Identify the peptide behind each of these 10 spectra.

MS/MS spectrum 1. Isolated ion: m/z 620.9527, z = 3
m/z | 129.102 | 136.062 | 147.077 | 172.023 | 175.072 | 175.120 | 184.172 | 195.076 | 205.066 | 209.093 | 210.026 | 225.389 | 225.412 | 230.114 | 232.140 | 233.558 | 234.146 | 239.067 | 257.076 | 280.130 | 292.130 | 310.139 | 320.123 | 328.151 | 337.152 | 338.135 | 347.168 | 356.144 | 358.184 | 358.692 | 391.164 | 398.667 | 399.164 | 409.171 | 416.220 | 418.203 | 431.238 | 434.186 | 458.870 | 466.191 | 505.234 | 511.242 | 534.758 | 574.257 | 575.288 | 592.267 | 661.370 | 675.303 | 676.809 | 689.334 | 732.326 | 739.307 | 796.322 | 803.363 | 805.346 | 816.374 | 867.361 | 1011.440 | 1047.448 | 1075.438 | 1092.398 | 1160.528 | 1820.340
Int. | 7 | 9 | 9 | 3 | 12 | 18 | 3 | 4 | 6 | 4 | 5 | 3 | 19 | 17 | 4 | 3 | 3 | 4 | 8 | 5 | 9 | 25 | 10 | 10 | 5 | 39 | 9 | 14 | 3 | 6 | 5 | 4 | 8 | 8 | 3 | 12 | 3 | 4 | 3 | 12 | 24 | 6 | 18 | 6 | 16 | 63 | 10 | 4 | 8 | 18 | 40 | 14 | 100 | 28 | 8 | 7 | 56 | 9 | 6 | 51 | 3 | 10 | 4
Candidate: TQNDNKLDNENGSQQR
Estimated confidence: probable, 90%
PTMs: none
Bonds covered: 7 of 15
Peak identities: 175.120 [y1] | 431.238 [y3] | 575.288 [y5] | 689.334 [y6] | 1047.448 [y9] | 1160.528 [y10] | 816.374 [y14++] | 230.114 [b2]

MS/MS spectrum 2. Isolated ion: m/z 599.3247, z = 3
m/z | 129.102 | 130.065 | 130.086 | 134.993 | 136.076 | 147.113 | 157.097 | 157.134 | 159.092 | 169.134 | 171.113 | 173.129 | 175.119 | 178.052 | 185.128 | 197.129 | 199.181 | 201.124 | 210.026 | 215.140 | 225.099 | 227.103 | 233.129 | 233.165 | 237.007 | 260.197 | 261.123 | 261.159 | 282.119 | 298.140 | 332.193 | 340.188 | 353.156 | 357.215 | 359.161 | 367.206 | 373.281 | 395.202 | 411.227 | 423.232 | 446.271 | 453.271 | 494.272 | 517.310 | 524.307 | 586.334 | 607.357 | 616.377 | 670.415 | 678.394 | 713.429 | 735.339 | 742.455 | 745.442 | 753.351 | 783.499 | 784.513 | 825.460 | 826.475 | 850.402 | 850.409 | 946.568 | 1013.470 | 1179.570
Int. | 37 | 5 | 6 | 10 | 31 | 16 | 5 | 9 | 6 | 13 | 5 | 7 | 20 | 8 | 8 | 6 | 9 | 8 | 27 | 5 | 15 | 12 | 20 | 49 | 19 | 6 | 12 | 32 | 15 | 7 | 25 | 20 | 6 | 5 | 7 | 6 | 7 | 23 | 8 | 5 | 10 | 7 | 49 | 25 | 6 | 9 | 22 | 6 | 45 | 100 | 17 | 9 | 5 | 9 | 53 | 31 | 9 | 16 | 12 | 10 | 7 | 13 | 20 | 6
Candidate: SHGIVGSDPYLAPELLK
Estimated confidence: confident, 99%
PTMs: none
Bonds covered: 11 of 16
Peak identities: 147.113 [y1] | 260.197 [y2] | 373.281 [y3] | 670.415 [y6] | 783.499 [y7] | 946.568 [y8] | 225.099 [b2] | 282.119 [b3] | 395.202 [b4] | 494.272 [b5] | 753.351 [b8] | 850.402 [b9] | 1013.470 [b10] | 129.102 [y1-H2O] | 130.086 [y1-NH3] | 735.339 [b8-H2O] | 1179.570 [b12-H2O] | 367.206 [a4] | 298.140 [APE internal] | 340.188 [PEL internal] | 357.215 [IVGS internal] | 411.227 [LAPE internal] | 453.271 [PELL internal] | 136.076 [imm(Y)]

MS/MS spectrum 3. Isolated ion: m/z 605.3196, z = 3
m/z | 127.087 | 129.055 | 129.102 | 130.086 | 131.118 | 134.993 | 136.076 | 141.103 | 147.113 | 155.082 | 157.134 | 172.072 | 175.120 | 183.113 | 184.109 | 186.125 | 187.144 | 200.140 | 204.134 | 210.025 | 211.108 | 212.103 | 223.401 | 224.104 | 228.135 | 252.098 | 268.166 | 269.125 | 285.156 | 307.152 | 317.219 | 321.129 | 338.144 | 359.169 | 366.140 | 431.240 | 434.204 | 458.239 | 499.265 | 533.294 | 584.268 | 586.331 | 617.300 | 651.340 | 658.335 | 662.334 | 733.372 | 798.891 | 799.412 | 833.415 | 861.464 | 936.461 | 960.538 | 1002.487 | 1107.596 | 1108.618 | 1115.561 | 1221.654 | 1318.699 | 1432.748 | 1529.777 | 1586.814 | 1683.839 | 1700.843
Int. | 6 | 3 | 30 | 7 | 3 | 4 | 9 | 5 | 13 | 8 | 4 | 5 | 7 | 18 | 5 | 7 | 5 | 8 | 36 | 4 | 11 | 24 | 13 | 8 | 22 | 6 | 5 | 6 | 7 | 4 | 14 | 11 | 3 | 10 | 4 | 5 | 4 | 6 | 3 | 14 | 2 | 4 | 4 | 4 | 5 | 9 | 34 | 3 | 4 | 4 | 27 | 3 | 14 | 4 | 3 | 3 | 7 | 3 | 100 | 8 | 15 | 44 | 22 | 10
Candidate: INGPNPNFVKAESEIGK
Estimated confidence: confident, 99%
PTMs: none
Bonds covered: 15 of 16
Peak identities: 147.113 [y1] | 204.134 [y2] | 317.219 [y3] | 533.294 [y5] | 662.334 [y6] | 733.372 [y7] | 861.464 [y8] | 431.240 [y8++] | 960.538 [y9] | 1107.596 [y10] | 1221.654 [y11] | 1318.699 [y12] | 1432.748 [y13] | 1529.777 [y14] | 1586.814 [y15] | 1700.843 [y16] | 228.135 [b2] | 285.156 [b3] | 129.102 [y1-H2O] | 130.086 [y1-NH3] | 186.125 [y2-H2O] | 651.340 [y12-NH3++] | 1683.839 [y16-NH3] | 211.108 [b2-NH3] | 936.461 [b9-NH3] | 200.140 [a2] | 127.087 [GP-CO internal] | 155.082 [GP internal] | 172.072 [NG internal] | 184.109 [PN-CO internal] | 212.103 [PN internal] | 269.125 [NGP internal] | 359.169 [PNF internal] | 458.239 [PNFV internal] | 586.331 [PNFVK internal]

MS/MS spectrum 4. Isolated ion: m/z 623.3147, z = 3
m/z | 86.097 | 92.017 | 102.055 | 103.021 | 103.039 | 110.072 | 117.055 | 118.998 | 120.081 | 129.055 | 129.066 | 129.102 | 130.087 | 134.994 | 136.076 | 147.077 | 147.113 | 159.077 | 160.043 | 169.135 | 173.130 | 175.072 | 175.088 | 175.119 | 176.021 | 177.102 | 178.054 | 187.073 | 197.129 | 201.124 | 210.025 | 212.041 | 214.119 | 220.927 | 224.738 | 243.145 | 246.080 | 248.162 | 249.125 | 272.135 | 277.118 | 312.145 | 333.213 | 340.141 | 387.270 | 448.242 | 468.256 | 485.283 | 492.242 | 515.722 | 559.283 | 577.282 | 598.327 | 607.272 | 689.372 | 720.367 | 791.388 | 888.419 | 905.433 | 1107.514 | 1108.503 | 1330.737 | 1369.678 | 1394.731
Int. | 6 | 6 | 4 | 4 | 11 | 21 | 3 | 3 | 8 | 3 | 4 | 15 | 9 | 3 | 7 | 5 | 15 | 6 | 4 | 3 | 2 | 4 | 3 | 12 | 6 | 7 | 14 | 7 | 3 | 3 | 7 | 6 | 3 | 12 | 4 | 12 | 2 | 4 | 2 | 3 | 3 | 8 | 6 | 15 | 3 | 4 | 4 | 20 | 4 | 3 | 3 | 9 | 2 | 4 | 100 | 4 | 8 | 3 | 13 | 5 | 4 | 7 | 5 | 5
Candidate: DAVNVNGQHSESKDVIR
Estimated confidence: probable, 90%
PTMs: none
Bonds covered: 4 of 16
Peak identities: 175.119 [y1] | 387.270 [y3] | 1369.678 [y12] | 187.073 [b2] | 159.077 [a2] | 86.097 [imm(L/I)] | 102.055 [imm(E)] | 110.072 [imm(H)]

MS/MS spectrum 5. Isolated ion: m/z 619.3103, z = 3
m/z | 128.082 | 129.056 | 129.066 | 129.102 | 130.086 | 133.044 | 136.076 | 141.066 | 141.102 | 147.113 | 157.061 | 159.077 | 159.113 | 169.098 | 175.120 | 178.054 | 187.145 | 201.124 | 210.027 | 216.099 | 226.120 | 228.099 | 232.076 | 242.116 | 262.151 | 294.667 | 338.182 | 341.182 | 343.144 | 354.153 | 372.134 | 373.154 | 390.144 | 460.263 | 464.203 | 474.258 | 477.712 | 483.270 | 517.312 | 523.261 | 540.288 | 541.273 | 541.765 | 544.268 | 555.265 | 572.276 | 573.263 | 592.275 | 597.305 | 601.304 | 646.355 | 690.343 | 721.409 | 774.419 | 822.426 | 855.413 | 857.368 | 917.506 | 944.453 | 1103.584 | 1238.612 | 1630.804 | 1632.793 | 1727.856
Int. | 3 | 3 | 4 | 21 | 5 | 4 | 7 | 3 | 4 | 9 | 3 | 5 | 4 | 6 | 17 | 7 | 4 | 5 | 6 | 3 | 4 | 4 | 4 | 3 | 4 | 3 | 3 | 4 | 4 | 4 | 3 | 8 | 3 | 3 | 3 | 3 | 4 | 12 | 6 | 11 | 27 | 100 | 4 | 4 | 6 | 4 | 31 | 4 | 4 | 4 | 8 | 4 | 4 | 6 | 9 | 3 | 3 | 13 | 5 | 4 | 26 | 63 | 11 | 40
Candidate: GAPPTREEEDKELQTR
Estimated confidence: probable, 90%
PTMs: none
Bonds covered: 5 of 15
Peak identities: 175.120 [y1] | 517.312 [y4] | 646.355 [y5] | 1630.804 [y13] | 1727.856 [y14] | 129.066 [b2] | 226.120 [b3]

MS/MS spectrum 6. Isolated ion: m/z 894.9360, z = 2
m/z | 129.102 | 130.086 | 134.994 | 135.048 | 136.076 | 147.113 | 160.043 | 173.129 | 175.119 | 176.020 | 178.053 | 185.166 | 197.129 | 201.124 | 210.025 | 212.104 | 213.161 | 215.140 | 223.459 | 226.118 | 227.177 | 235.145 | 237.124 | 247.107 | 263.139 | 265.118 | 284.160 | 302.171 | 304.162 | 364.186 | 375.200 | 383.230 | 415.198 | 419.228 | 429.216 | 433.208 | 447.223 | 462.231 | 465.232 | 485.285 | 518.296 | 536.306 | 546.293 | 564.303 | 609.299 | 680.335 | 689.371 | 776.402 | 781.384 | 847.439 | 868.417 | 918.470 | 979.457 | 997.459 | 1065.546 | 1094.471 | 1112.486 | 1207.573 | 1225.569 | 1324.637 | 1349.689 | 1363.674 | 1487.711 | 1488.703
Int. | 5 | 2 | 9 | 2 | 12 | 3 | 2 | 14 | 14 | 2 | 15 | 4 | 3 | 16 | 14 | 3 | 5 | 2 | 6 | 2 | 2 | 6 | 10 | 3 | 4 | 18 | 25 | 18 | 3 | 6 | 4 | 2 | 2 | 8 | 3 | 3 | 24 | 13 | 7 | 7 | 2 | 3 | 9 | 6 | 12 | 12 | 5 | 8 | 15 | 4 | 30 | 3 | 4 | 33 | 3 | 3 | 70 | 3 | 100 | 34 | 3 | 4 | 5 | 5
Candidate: SLTYVLDESTAFSAER
Estimated confidence: confident, 99%
PTMs: none
Bonds covered: 14 of 15
Peak identities: 175.119 [y1] | 304.162 [y2] | 375.200 [y3] | 462.231 [y4] | 609.299 [y5] | 680.335 [y6] | 781.384 [y7] | 868.417 [y8] | 997.459 [y9] | 1112.486 [y10] | 1225.569 [y11] | 1324.637 [y12] | 1487.711 [y13] | 201.124 [b2] | 302.171 [b3] | 465.232 [b4] | 564.303 [b5] | 979.457 [y9-H2O] | 1094.471 [y10-H2O] | 284.160 [b3-H2O] | 447.223 [b4-H2O] | 546.293 [b5-H2O] | 173.129 [a2] | 536.306 [a5] | 185.166 [VL-CO internal] | 197.129 [LT-H2O internal] | 213.161 [VL internal] | 215.140 [LT internal] | 235.145 [YV-CO internal] | 237.124 [TY-CO internal] | 247.107 [TY-H2O internal] | 263.139 [YV internal] | 265.118 [TY internal] | 364.186 [TYV internal] | 136.076 [imm(Y)] | 1488.703 [y13 isotope]

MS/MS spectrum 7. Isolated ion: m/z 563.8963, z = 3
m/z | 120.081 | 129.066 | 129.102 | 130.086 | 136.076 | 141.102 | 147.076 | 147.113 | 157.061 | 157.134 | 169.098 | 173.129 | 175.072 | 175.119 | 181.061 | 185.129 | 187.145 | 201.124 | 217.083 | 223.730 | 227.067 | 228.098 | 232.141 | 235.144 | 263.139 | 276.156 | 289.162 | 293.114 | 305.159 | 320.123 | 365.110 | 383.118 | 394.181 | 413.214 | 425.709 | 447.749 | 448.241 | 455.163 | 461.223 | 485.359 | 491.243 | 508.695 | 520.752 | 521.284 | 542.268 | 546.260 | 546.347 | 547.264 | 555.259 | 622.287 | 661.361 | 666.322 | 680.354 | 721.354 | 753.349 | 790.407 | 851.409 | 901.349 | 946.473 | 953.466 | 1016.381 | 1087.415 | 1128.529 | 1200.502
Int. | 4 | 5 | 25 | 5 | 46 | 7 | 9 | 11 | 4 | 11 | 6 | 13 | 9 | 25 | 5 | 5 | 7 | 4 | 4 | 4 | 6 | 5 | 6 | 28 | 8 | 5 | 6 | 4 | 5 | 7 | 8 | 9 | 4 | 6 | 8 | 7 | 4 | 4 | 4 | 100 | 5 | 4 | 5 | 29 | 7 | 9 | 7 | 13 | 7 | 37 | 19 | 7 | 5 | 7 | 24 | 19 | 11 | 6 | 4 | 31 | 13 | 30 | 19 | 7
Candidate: EDSSAIADDDEEHKE
Estimated confidence: probable, 90%
PTMs: none
Bonds covered: 6 of 14
Peak identities: 276.156 [y2] | 413.214 [y3] | 901.349 [y7] | 1016.381 [y8] | 508.695 [y8++] | 1087.415 [y9] | 1200.502 [y10] | 227.067 [b2-H2O] | 217.083 [a2]

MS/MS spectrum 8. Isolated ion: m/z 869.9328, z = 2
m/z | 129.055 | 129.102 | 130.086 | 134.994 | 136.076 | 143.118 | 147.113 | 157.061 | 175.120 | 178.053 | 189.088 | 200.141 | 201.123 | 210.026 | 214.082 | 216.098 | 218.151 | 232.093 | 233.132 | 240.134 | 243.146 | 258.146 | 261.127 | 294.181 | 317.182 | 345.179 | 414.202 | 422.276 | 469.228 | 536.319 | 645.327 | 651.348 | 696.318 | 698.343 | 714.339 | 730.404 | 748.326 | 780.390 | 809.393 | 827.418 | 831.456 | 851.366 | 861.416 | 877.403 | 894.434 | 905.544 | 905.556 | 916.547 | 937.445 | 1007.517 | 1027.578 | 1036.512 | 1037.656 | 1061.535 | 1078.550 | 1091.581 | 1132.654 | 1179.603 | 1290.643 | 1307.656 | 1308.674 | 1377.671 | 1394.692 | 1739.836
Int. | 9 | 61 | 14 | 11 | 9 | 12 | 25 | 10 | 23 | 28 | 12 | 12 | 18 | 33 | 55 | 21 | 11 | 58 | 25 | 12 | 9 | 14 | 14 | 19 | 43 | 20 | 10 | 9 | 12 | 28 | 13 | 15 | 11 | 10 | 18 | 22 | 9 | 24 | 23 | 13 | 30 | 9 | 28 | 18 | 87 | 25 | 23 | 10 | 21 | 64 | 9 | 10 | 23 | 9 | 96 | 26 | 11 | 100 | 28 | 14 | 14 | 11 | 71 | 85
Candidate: SSGLSQTAINEDNKFK
Estimated confidence: confident, 99%
PTMs: none
Bonds covered: 13 of 15
Peak identities: 147.113 [y1] | 294.181 [y2] | 422.276 [y3] | 536.319 [y4] | 651.348 [y5] | 780.390 [y6] | 894.434 [y7] | 1007.517 [y8] | 1078.550 [y9] | 1179.603 [y10] | 1307.656 [y11] | 1394.692 [y12] | 232.093 [b3] | 345.179 [b4] | 129.102 [y1-H2O] | 130.086 [y1-NH3] | 877.403 [y7-NH3] | 1061.535 [y9-NH3] | 1290.643 [y11-NH3] | 645.327 [y11-H2O++] | 1377.671 [y12-NH3] | 157.061 [b2-H2O] | 214.082 [b3-H2O] | 414.202 [b5-H2O] | 714.339 [b8-H2O] | 317.182 [a4] | 861.416 [parent-NH3++] | 201.123 [LS internal] | 216.098 [SQ internal] | 240.134 [SGL-H2O internal] | 243.146 [NK internal] | 258.146 [SGL internal]

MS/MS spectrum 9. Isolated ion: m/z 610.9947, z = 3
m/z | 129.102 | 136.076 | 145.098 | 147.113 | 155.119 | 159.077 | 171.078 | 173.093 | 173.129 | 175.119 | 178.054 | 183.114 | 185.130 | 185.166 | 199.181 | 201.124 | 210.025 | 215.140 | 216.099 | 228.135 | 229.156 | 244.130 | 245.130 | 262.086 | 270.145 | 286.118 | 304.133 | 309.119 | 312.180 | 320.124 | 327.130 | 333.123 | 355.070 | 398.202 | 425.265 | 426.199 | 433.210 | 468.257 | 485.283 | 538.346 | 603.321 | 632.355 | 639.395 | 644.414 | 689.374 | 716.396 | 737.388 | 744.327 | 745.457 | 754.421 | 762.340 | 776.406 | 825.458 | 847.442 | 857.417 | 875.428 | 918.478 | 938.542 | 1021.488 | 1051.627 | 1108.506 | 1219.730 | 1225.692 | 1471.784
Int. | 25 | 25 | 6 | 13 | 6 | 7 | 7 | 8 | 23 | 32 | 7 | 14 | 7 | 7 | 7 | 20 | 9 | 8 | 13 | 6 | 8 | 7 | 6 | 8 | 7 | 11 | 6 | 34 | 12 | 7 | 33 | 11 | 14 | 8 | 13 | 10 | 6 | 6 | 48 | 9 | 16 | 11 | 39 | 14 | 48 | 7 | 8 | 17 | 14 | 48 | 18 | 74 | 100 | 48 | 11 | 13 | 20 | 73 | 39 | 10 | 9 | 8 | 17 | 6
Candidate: QSQVYSSIIADTLLHR
Estimated confidence: confident, 99%
PTMs: none
Bonds covered: 11 of 15
Peak identities: 175.119 [y1] | 312.180 [y2] | 425.265 [y3] | 538.346 [y4] | 639.395 [y5] | 754.421 [y6] | 825.458 [y7] | 938.542 [y8] | 1051.627 [y9] | 1225.692 [y11] | 216.099 [b2] | 737.388 [y6-NH3] | 327.130 [b3-NH3] | 426.199 [b4-NH3] | 762.340 [b7-H2O] | 875.428 [b8-H2O] | 136.076 [imm(Y)]

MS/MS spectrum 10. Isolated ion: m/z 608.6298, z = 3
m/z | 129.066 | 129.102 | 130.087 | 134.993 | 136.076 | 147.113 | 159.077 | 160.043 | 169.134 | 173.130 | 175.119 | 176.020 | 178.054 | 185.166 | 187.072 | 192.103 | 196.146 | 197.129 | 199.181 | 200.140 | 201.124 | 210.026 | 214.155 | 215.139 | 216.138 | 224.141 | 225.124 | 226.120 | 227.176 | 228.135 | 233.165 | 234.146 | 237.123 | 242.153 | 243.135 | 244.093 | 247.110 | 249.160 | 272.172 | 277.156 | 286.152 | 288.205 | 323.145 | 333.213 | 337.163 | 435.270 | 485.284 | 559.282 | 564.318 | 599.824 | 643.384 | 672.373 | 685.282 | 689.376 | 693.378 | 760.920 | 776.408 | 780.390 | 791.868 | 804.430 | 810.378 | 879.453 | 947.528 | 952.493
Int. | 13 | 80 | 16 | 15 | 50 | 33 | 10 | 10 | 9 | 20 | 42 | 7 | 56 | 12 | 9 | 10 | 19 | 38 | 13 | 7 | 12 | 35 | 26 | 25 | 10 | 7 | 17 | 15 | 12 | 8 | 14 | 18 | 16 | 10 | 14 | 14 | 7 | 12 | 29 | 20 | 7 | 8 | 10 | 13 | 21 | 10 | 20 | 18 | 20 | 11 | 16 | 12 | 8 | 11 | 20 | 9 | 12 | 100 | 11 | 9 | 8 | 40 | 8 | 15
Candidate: QLGSSDDNKVSEEFLR
Estimated confidence: probable, 90%
PTMs: none
Bonds covered: 7 of 15
Peak identities: 175.119 [y1] | 288.205 [y2] | 435.270 [y3] | 564.318 [y4] | 780.390 [y6] | 879.453 [y7] | 791.868 [y14++] | 242.153 [b2] | 224.141 [b2-H2O] | 225.124 [b2-NH3] | 685.282 [b7-H2O] | 214.155 [a2]

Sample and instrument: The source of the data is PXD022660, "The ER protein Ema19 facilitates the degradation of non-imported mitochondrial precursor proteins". Species listed for the study: Chlamydomonas reinhardtii and Saccharomyces cerevisiae. Proteolytic enzyme: trypsin. Spectra were acquired on Q Exactive HF. Peaks come from MaxQuant's processed lists, in which most multiply charged fragments are given as 1+.